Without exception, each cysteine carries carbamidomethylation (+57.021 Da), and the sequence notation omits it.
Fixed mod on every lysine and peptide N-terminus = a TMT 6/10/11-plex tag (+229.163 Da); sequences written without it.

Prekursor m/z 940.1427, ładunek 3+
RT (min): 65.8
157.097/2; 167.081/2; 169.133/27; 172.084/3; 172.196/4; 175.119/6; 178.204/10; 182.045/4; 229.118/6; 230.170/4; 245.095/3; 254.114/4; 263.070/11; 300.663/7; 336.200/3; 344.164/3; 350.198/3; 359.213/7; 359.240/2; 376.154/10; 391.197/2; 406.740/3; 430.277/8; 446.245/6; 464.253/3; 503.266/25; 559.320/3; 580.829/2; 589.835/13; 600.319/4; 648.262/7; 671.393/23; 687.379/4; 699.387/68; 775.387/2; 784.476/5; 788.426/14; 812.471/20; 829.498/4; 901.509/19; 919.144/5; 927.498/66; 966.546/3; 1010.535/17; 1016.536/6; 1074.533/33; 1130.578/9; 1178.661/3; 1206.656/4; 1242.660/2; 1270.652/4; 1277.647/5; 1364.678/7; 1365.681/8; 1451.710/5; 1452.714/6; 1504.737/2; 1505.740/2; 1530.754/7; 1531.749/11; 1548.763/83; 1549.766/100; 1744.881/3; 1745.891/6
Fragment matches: 175.119: y1, 359.240: y3, 430.277: y4, 559.320: y5, 687.379: y6, 788.426: y7, 901.509: y8, 1016.536: y9, 1130.578: y10, 1277.647: y11, 1364.678: y12, 1451.710: y13, 1548.763: y14, 1744.881: y16, 359.213: b1, 446.245: b2, 503.266: b3, 600.319: b4, 699.387: b5, 812.471: b6, 927.498: b7, 1074.533: b8, 1270.652: b10, 1530.754: y14-H2O, 1531.749: y14-NH3, 1010.535: b8-CH4SO, 1206.656: b10-CH4SO, 671.393: a5, 784.476: a6, 1242.660: a10, 229.118: int(LD), 245.095: int(M[Oxidation]P), 263.070: int(DM[Oxidation]), 344.164: int(M[Oxidation]PV), 376.154: int(LDM[Oxidation]), 648.262: int(PSSFND), 230.170: tag ion, 1365.681: y12 M+1, 1452.714: y13 M+1, 1549.766: y14 M+1, 1745.891: y16 M+1
Interpretation: ESGPVLDM[Oxidation]PVPSSFNDITQEAALR
How sure: high, 99%
Formula: C119[13C]4H197N30[15N]O42S | Calculated mass: 2817.4058 Da | Precursor mass error: +0.2 ppm | Matched intensity: 85% | Protein: Beta-glucuronidase (Gusb, P12265) | Species: Mus musculus

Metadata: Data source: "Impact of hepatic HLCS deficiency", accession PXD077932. organism=Mus musculus. Conditions of this sample: run type: fraction series; material: liver; genotype: Hlcs floxed; time: 24 h fasted; tmt mix: eGFP-injected control and iCre-injected Hlcs liver knockout; fraction: 18. Peptides were produced with trypsin as the protease. Fragment spectra were generated by HCD and measured on Orbitrap Fusion Lumos.